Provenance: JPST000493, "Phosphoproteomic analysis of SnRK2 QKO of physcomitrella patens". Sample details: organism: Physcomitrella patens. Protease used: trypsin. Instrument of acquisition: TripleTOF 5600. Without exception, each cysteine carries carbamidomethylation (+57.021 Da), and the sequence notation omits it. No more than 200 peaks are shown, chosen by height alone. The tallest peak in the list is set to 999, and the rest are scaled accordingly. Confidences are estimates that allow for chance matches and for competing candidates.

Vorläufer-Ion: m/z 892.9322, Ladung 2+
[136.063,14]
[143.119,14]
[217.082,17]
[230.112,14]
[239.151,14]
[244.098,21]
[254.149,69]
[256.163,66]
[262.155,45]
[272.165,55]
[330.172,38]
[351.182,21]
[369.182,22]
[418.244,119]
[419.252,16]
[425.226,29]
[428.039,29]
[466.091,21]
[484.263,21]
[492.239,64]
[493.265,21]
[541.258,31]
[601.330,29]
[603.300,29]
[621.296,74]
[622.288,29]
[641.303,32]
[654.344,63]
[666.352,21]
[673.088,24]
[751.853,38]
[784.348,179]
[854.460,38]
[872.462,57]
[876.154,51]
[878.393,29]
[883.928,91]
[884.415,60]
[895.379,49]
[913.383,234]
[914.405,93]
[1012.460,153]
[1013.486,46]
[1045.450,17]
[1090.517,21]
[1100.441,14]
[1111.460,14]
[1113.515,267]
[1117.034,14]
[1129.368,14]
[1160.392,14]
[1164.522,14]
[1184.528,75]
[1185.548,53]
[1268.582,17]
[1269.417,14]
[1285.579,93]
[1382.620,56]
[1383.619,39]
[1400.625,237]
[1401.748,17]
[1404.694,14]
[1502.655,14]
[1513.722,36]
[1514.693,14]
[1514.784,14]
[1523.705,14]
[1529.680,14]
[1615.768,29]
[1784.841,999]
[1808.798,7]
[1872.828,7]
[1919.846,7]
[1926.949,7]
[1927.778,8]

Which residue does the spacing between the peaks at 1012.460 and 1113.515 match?
The observed gap, 101.055, agrees with the residue mass of threonine (T), 101.048.

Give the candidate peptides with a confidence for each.
GITIN(deam)TATVEYETESR (prob. 99%)

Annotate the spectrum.
a2 143.119
internal N(deam)T 217.082
b3-H2O 254.149
y2 262.155
b3 272.165
y4 492.239
b6 601.330
y5 621.296
b7-H2O 654.344
y6 784.348
b9-H2O 854.460
b9 872.462
p-H2O++ 883.928
p-NH3++ 884.415
y7-H2O 895.379
y7 913.383
y8 1012.460
y9 1113.515
y10 1184.528
y11-NH3 1268.582
y11 1285.579
y12-H2O 1382.620
y12-H2O isotope 1383.619
y12 1400.625
y13 1513.722
b14 1523.705

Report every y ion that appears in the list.
y2, y4, y5, y6, y7, y8, y9, y10, y11, y12 and y13.

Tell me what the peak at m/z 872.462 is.
The signal at m/z 872.462 is annotated b9: the first 9 residues (GITINTATV), charge 1+.